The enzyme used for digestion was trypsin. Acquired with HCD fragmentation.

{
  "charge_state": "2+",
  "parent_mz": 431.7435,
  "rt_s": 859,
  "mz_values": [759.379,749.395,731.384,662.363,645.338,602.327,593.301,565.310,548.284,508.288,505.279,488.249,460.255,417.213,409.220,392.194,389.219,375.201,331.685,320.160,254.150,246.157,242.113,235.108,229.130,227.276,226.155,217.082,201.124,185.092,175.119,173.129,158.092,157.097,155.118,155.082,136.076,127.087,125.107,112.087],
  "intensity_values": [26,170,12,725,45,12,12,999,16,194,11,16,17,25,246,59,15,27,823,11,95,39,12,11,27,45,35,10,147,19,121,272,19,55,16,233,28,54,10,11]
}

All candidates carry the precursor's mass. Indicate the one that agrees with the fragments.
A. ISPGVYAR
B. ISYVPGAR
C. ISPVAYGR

Chosen: A (ISPGVYAR). Looking at matched b and y ions, we get 10 for A, 7 for B and 7 for C.

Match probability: 0.99
Interpreted peaks: y1 (175.12); y2 (246.16); y3 (409.22); y4 (508.29); y5 (565.31); y6 (662.36); y6(2+) (331.69); y7 (749.40); y7(2+) (375.20); b2 (201.12); y1-NH3 (158.09); y2-NH3 (229.13); y3-NH3 (392.19); y5-NH3 (548.28); y6-NH3 (645.34); y7-H2O (731.38); a2 (173.13); internal PG-CO (127.09); internal PG (155.08); internal GV (157.10); internal SP (185.09); internal YA (235.11); internal SPG (242.11); internal PGV (254.15); internal GVY (320.16); internal PGVY (417.21); internal PGVYA (488.25); imm(R-NH3) (112.09); imm(Y) (136.08)